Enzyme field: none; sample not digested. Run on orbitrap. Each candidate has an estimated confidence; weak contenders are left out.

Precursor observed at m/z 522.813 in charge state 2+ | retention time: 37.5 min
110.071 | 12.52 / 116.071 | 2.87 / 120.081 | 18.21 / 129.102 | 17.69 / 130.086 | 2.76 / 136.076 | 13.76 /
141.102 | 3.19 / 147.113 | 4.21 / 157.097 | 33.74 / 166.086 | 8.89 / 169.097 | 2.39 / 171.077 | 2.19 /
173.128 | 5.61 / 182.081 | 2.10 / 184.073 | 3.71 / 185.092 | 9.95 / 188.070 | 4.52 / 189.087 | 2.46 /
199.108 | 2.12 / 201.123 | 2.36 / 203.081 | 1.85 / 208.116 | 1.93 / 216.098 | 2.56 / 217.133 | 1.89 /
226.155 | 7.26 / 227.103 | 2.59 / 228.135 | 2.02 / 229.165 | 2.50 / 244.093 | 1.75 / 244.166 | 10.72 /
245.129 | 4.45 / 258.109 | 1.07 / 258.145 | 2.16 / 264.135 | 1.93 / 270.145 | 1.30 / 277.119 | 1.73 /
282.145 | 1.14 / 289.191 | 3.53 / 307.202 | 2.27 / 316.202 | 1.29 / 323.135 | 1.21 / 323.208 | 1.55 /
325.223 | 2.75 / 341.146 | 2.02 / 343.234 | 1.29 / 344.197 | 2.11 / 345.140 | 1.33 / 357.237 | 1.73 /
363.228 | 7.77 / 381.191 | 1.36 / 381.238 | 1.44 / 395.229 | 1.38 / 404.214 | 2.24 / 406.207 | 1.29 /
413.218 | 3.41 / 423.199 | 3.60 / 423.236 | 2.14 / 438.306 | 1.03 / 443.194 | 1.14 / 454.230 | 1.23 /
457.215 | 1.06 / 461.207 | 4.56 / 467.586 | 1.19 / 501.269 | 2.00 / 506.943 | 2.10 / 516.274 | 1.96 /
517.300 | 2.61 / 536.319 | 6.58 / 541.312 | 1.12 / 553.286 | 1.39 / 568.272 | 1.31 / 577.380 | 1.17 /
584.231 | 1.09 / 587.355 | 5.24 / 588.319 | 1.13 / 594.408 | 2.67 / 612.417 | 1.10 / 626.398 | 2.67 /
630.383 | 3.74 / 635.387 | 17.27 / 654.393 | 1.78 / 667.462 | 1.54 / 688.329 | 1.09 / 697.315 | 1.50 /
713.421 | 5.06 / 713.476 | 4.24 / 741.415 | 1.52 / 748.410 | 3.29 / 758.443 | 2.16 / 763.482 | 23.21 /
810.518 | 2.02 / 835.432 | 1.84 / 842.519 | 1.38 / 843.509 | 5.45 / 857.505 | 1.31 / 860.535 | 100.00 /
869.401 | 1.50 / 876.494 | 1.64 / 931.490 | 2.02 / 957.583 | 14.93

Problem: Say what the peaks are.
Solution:
* 166.086 = y1
* 423.236 = y3
* 536.319 = y4
* 635.387 = y5
* 763.482 = y6
* 860.535 = y7
* 957.583 = y8
* 185.092 = b2
* 282.145 = b3
* 406.207 = y3-NH3
* 842.519 = y7-H2O
* 843.509 = y7-NH3
* 264.135 = b3-H2O
* 381.238 = b7-NH3++
* 157.097 = a2
* 226.155 = internal PK
* 323.208 = internal PPK
* 325.223 = internal PKV
* 438.306 = internal PKVI
* 594.408 = internal PKVIR
* 120.081 = imm(F)

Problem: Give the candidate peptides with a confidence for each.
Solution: {"SPPKVIRTF": "99%"}

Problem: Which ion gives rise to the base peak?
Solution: At m/z 860.535: y7, corresponding to the last 7 residues (PKVIRTF), charge 1+.

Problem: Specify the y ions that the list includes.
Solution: y1, y3, y4, y5, y6, y7 and y8.

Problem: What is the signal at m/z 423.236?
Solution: The ion y3 accounts for m/z 423.236: the last 3 residues (RTF), charge 1+.

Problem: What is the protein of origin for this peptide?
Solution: Serine/threonine-protein kinase SMG1 (SMG1, Q96Q15), residues 1007 to 1015.